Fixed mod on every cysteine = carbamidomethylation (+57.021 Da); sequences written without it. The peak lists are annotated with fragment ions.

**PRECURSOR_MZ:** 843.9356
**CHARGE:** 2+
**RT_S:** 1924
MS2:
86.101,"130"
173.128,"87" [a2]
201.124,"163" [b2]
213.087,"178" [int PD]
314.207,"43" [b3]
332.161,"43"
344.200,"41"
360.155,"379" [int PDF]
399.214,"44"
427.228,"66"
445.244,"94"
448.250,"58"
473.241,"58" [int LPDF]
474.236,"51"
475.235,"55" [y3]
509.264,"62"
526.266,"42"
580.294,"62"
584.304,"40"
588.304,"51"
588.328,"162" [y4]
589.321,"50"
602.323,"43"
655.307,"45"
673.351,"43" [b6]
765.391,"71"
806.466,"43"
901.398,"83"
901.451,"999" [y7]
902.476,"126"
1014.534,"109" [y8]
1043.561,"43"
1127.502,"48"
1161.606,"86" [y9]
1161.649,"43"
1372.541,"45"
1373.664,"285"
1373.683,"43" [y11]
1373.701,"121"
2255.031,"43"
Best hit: SILPDFIPTDLWNR
Match probability: 99%
Mass error: -12.5 ppm | Intensity explained: 56% | Bonds covered: 7 of 13 | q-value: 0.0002 | Protein match: Bifunctional DNA-directed RNA polymerase subunit beta-beta' (rpoBC, O25806) | Observed mass: 1685.857 Da | Residues the ladder does not order: S1-I2, P4-D5, P8-D10, W12-R14

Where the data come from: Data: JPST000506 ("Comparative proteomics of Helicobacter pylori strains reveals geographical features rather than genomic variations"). Conditions of this sample: organism: Helicobacter pylori. Protease for the digest: trypsin.